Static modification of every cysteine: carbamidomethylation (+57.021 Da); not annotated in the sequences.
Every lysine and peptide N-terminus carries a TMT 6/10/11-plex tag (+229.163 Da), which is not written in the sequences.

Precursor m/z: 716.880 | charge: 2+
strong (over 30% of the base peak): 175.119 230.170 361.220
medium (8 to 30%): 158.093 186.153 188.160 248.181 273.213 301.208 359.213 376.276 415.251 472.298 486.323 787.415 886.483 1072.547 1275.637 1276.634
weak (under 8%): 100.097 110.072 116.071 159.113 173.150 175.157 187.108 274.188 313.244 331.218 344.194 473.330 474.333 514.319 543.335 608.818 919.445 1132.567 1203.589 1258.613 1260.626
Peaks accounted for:
y_1-17 158.093
int. VS-28 159.113
y_1 175.119
int. VS 187.108
tag ion 230.170
a_1 273.213
y_2 274.188
b_1 301.208
y_3-17 344.194
y_3 361.220
b_2 415.251
a_3 486.323
b_3 514.319
b_6 787.415
b_7 886.483
y_9 919.445
b_9 1072.547
y_11 1132.567
Leading candidate: ANVSDAVADSVR (99%)
Chemical formula: C56[13C]4H102N17[15N]O22; Intensity explained: 66%; Protein match: Triosephosphate isomerase A (tpi1a, Q1MTI4); Protein positions: 194-205; Protein's organism: Danio rerio; Stretches of unproven order: S4-A6, A8-D9

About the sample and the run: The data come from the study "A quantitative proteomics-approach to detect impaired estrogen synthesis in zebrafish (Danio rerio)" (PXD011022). The sample under study is from Danio rerio. Recorded for this sample: material: testis; time: 21 days exposure. The proteins underwent trypsin digestion. These spectra were measured on Q Exactive.